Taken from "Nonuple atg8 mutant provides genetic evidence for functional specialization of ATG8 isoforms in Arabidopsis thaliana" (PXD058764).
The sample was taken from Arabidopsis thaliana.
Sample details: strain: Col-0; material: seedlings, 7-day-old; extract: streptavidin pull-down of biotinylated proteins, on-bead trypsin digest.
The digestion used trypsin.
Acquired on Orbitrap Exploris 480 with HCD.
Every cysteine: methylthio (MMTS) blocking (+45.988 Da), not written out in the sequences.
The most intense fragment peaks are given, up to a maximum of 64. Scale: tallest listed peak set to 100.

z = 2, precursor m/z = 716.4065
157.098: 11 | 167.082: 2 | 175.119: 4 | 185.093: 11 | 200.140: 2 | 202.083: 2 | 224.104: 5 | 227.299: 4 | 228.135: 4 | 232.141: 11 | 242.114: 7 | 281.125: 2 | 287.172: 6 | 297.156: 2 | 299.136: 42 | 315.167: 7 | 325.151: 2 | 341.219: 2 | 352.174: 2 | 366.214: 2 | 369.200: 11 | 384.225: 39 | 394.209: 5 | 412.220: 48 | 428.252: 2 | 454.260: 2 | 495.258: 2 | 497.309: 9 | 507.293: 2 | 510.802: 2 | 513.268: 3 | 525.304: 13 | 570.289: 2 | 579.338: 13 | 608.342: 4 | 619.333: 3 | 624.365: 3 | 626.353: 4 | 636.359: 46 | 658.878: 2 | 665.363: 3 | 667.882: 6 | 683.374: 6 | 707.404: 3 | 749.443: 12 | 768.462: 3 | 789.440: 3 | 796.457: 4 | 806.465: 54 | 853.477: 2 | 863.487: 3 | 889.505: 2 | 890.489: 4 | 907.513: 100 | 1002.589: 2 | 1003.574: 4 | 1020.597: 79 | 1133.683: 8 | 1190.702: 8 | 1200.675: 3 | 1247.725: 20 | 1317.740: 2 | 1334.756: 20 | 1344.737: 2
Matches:
1) PSGGIITGIGPIHGR, confident, 99%
Modifications: none | Bond coverage: 13 of 14 | Source protein: Methylcrotonoyl-CoA carboxylase beta chain, mitochondrial (MCCB, Q9LDD8) | Species: Arabidopsis thaliana | Specificity: one end was not made by the enzyme | Order not shown by the fragments: P11-I12
Annotation:
157.098: 11 a2 | 167.082: 2 b2-H2O | 175.119: 4 y1 | 185.093: 11 b2 | 200.140: 2 ? | 202.083: 2 int(SGG) | 224.104: 5 b3-H2O | 227.299: 4 ? | 228.135: 4 int(GGI) | 232.141: 11 y2 | 242.114: 7 b3 | 281.125: 2 b4-H2O | 287.172: 6 ? | 297.156: 2 ? | 299.136: 42 b4 | 315.167: 7 int(SGGI) | 325.151: 2 ? | 341.219: 2 int(GGII) | 352.174: 2 y3-NH3 | 366.214: 2 ? | 369.200: 11 y3 | 384.225: 39 a5 | 394.209: 5 b5-H2O | 412.220: 48 b5 | 428.252: 2 ? | 454.260: 2 y9^2 | 495.258: 2 ? | 497.309: 9 a6 | 507.293: 2 b6-H2O | 510.802: 2 y10^2 | 513.268: 3 ? | 525.304: 13 b6 | 570.289: 2 ? | 579.338: 13 y5 | 608.342: 4 b7-H2O | 619.333: 3 y6-NH3 | 624.365: 3 y13^2 | 626.353: 4 b7 | 636.359: 46 y6 | 658.878: 2 y14-H2O^2 | 665.363: 3 b8-H2O | 667.882: 6 y14^2 | 683.374: 6 b8 | 707.404: 3 precursor-H2O^2 | 749.443: 12 y7 | 768.462: 3 a9 | 789.440: 3 y8-NH3 | 796.457: 4 b9 | 806.465: 54 y8 | 853.477: 2 b10 | 863.487: 3 ? | 889.505: 2 y9-H2O | 890.489: 4 y9-NH3 | 907.513: 100 y9 | 1002.589: 2 y10-H2O | 1003.574: 4 y10-NH3 | 1020.597: 79 y10 | 1133.683: 8 y11 | 1190.702: 8 y12 | 1200.675: 3 b13 | 1247.725: 20 y13 | 1317.740: 2 y14-NH3 | 1334.756: 20 y14 | 1344.737: 2 ?